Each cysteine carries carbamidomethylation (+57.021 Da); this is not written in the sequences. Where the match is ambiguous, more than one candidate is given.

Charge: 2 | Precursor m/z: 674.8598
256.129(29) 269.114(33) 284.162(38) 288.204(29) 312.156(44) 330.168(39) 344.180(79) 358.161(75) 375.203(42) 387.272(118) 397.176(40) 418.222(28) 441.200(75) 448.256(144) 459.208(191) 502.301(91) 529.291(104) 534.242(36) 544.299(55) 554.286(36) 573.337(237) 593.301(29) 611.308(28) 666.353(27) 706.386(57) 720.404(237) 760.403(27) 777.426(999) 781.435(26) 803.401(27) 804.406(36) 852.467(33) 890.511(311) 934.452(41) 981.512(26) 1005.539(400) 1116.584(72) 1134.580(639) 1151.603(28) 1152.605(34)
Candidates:
  TLEDLGFADVLR, 0.99
PTMs: none; Precursor mass error: +1.2 ppm; Intensity explained: 78%; Backbone bonds with an ion: 9 of 11; Measured neutral mass: 1347.705 Da
Ion assignments:
| m/z | ion |
|---|---|
| 777.426 | y7 |
| 1134.580 | y10 |
| 1005.539 | y9 |
| 890.511 | y8 |
| 720.404 | y6 |
| 573.337 | y5 |
| 459.208 | b4 |
| 387.272 | y3 |
| 502.301 | y4 |
| 344.180 | b3 |
| 358.161 | internal-LED |
| 441.200 | b4-18 |
| 554.286 | b5-18 |
| 288.204 | y2 |
| 611.308 | b6-18 |
| 760.403 | y7-17 |
| 666.353 | parent-17^2 |

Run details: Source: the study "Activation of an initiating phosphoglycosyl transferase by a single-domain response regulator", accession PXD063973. The sample was taken from Myxococcus xanthus DK 1622. Digestion: trypsin. Instrument and fragmentation method: Orbitrap Exploris 480, HCD.